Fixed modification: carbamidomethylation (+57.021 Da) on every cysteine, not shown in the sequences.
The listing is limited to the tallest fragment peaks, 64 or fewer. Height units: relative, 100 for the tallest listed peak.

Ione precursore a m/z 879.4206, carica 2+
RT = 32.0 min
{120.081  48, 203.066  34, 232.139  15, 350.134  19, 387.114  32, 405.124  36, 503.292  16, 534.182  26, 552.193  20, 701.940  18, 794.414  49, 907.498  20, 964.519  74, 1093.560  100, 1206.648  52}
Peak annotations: 1093.560 y10, 964.519 y9, 1206.648 y11, 794.414 y7, 120.081 imm F, 405.124 b4, 203.066 b2, 387.114 b4-H2O, 534.182 b5-H2O, 907.498 y8, 552.193 b5, 350.134 int(SDF), 503.292 y5, 232.139 y2
Likeliest peptide: SDSDFIEGLYQSALGR, 99%
Modified residues: none | Formula: C76H116N20O28 | Matched intensity: 97% | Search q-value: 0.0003 | Precursor neutral mass: 1756.827 Da

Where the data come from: Sample details: material: biological traces on historical clothing; extract: SDS-PAGE single band, trypsin digest. The protease used was trypsin. Instrument: Orbitrap Astral.